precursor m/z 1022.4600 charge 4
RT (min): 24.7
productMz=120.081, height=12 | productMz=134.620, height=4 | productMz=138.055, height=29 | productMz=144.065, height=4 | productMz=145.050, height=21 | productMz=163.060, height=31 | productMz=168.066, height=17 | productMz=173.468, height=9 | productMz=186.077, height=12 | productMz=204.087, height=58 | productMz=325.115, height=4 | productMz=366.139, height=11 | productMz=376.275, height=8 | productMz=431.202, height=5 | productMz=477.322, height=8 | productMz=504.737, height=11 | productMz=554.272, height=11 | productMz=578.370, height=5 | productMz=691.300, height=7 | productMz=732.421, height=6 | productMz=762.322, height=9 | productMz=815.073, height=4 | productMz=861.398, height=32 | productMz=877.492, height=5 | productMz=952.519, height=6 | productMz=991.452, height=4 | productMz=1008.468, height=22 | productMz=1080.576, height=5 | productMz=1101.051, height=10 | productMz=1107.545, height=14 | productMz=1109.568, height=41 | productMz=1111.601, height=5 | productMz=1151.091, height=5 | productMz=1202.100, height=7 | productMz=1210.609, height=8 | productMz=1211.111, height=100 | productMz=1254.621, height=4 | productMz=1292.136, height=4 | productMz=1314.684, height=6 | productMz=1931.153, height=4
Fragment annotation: 120.081 [immonium F] | 138.055 [HexNAc fragment] | 144.065 [HexNAc fragment] | 168.066 [HexNAc-2H2O] | 186.077 [HexNAc-H2O] | 204.087 [HexNAc] | 366.139 [HexHexNAc] | 376.275 [y1] | 477.322 [y2] | 578.370 [y3] | 691.300 [b4] | 732.421 [y5-NH3] | 762.322 [b5] | 861.398 [b6] | 877.492 [y7] | 1008.468 [b7] | 1107.545 [b8] | 1109.568 [Y0²⁺] | 1111.601 [y9] | 1211.111 [Y1²⁺] | 1254.621 [b9]
Best match: [TMT6plex]-ADC[Carbamidomethyl]DAVFVFSGAGN[Glycan:HexNAc6Hex4]TTK[TMT6plex] via the M+2 peak
Match confidence: high
Share of listed intensity explained: 72%
Cleavages seen: 10 of 16
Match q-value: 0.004
Neutral mass: 4085.811 Da (M+2 peak)

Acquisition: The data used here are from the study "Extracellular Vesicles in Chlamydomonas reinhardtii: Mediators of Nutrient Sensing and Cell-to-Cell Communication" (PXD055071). In terms of species, the sample is from Chlamydomonas reinhardtii. The sample: material: extracellular vesicles from culture medium. Digestion of the proteins employed trypsin. For these measurements the instrument was Orbitrap Fusion and fragmentation was done by HCD.